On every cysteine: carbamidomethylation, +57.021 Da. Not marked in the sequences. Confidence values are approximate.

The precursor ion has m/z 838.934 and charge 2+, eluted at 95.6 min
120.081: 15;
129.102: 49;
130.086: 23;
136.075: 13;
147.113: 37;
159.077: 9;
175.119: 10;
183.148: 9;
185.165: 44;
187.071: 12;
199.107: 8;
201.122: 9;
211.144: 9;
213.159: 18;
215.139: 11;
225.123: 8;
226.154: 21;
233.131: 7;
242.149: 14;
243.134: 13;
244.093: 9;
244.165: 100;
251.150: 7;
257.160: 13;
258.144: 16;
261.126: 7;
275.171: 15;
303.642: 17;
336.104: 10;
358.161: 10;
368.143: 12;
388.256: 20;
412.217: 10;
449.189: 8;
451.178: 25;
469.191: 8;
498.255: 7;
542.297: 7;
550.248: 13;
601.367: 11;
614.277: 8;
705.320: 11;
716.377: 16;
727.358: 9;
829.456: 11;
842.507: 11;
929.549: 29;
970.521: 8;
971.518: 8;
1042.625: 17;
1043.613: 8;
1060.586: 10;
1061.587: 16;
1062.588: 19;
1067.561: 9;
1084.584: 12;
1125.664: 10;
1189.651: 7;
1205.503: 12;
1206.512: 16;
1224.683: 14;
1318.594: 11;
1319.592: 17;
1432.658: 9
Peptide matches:
1. GELGMM[+15.9949]LSLQNVIQK [85%]
PTMs: oxidation on M6; Chemical formula: C71H125N19O23S2; Calculated mass: 1675.8637 Da; Explained intensity: 31%; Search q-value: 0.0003; Stretches of unproven order: G1-E2, L3-M5, L9-Q10, N11-V12
Peak assignments: y1-H2O 129.10, y1 147.11, y8 929.55, y1-NH3 130.09, y3 388.26, y9 1042.63, y2-NH3 258.14, y2 275.17, y2-H2O 257.16, b2 187.07, y5 601.37, y7 842.51, internal-GMM[+15.9949] 336.10, y10-CH4SO 1125.66, a2 159.08, internal-LGMM[+15.9949] 449.19, y10 1189.65

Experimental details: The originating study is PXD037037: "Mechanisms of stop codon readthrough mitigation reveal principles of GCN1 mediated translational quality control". The study's record names Caenorhabditis elegans and Homo sapiens. The enzyme used for digestion was trypsin. Instrument = Q Exactive HF; fragmentation = HCD.